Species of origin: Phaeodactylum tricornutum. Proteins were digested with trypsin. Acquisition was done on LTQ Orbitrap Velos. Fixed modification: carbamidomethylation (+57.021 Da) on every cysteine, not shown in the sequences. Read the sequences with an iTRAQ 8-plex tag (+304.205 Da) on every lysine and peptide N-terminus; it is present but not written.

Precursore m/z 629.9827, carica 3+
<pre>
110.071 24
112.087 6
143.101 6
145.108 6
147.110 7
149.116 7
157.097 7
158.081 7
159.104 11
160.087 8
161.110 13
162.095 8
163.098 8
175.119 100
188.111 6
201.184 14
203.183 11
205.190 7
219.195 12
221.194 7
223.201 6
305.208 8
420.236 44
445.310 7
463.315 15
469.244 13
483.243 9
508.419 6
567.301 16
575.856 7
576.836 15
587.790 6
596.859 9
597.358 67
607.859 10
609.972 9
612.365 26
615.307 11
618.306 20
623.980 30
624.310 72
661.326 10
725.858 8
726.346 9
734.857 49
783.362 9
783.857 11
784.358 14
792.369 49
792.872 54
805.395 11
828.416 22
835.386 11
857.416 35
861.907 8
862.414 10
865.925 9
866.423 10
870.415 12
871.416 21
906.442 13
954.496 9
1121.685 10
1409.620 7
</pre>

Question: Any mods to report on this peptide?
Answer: No reportable modification.

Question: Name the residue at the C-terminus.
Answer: Arginine (R).

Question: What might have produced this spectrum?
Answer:
1. DFFGGHTYNRVDR (prob. 99%)

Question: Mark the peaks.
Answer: 175.119 = y(1), 624.310 = precursor-NH3³⁺, 734.857 = y(12)²⁺, 420.236 = b(1), 857.416 = b(12)²⁺, 623.980 = precursor-H2O³⁺, 110.071 = H immonium, 828.416 = b(5), 567.301 = b(2), 906.442 = y(7)-NH3, 615.307 = b(8)²⁺, 805.395 = y(6)-NH3, 661.326 = y(11)²⁺, 726.346 = y(12)-NH3²⁺, 483.243 = b(6)²⁺, 725.858 = y(12)-H2O²⁺, 587.790 = y(10)²⁺, 112.087 = R-NH3 immonium